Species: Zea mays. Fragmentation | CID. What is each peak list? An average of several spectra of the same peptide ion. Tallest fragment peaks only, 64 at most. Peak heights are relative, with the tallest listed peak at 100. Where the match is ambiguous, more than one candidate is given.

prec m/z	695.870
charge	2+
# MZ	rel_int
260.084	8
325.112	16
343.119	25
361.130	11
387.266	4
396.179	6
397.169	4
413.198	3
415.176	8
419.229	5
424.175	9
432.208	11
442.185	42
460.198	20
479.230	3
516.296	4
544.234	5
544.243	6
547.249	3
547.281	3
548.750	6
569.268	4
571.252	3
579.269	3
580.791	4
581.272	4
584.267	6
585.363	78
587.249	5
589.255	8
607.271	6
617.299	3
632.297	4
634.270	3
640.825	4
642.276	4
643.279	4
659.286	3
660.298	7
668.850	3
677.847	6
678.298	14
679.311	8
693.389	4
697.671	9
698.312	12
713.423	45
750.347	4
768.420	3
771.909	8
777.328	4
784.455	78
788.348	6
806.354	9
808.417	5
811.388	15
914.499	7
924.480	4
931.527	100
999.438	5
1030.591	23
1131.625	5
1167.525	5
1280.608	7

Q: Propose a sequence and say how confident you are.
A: DGSTVFAQPTVLR (0.99)

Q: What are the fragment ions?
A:
ion	m/z
b3	260.084
b4-H2O	343.119
b4	361.130
y3	387.266
int TVFA	419.229
a5	432.208
b5-H2O	442.185
b5	460.198
a6	579.269
y5	585.363
b6-H2O	589.255
b6	607.271
b7-H2O	660.298
b7	678.298
b7 iso1	679.311
y6	713.423
y7	784.455
b8-H2O	788.348
b8	806.354
y8-NH3	914.499
y8	931.527
y9	1030.591
y10	1131.625

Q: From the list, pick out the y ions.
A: y3, y5, y6, y7, y8, y9 and y10.

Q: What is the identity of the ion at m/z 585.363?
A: That's y5 at m/z 585.363, in other words the last 5 residues (PTVLR), charge 1+.